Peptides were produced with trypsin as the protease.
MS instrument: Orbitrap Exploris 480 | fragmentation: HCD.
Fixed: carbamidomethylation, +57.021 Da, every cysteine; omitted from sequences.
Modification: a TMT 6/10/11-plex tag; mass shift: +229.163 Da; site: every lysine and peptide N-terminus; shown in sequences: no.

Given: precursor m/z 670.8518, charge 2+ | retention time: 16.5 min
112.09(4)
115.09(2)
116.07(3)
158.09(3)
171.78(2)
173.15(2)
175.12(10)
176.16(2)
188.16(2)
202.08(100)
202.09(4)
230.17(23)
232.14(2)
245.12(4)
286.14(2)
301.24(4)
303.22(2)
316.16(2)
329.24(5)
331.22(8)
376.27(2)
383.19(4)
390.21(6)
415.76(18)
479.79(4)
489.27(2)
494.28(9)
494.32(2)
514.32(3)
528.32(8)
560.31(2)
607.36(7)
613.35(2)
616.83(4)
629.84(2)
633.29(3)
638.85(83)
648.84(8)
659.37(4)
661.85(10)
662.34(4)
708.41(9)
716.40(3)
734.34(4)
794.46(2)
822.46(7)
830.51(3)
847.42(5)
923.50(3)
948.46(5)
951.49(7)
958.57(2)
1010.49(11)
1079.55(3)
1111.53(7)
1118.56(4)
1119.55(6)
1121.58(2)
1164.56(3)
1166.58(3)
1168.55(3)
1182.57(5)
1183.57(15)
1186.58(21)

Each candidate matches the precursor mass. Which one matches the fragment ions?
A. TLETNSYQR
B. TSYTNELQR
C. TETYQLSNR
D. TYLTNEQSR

Answer: D, TYLTNEQSR.

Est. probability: 99%
Assignments: {"112.09": "imm(R-NH3)", "158.09": "y1-NH3+", "175.12": "y1+", "230.17": "whole tag", "245.12": "y2-NH3+", "303.22": "a1+", "331.22": "b1+", "390.21": "y3+", "494.28": "b2+", "607.36": "b3+", "633.29": "y5+", "661.85": "p-H2O++", "662.34": "p-NH3++", "708.41": "b4+", "734.34": "y6+", "794.46": "a5+", "822.46": "b5+", "847.42": "y7+", "923.50": "a6+", "951.49": "b6+", "1010.49": "y8+", "1079.55": "b7+", "1166.58": "b8+"}